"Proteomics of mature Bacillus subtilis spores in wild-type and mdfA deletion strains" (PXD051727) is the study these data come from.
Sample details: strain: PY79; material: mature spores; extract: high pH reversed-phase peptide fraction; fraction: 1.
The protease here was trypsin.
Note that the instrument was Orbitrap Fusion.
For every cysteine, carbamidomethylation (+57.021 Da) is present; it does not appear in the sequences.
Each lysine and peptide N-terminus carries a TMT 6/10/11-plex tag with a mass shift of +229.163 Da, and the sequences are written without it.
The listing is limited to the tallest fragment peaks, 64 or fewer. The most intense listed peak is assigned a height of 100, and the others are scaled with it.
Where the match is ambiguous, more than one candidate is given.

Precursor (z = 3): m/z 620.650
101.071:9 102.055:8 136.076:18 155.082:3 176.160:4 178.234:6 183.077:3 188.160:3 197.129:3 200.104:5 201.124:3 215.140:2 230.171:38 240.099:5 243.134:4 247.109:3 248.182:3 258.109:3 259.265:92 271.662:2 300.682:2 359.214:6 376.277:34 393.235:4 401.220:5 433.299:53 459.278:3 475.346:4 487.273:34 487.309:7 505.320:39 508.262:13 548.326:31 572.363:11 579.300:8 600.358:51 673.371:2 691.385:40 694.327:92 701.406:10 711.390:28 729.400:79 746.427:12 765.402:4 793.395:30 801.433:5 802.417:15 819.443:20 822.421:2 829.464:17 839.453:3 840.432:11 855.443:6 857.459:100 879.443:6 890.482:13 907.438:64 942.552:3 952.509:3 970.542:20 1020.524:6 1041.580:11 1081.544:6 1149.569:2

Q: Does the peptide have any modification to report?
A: Yes, as follows: deamidation on N10.

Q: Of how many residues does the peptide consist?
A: Its length is 12 residues.

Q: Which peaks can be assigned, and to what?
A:
y(1) +K 376.277
y(2) +G 433.299
y(3) +N[Deamidated] 548.326
y(4) +Y 711.390
y(5) +E 840.432
b(1) +Y 393.235
b(2) +D 508.262
b(3) +A 579.300
b(4) +D 694.327
b(5) +V 793.395
b(6) +N 907.438
b(7) +L 1020.524
b(8) +E 1149.569
y(5)-H2O 822.421
a(5) 765.402
a(6) 879.443
imm E 102.055
imm Y 136.076
cleaved tag 230.171

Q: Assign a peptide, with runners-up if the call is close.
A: YDADVNLEYN[Deamidated]GK (99%)

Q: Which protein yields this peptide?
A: Phosphocarrier protein HPr (ptsH, P08877), residues 29 to 40.

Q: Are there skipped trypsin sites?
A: No, none.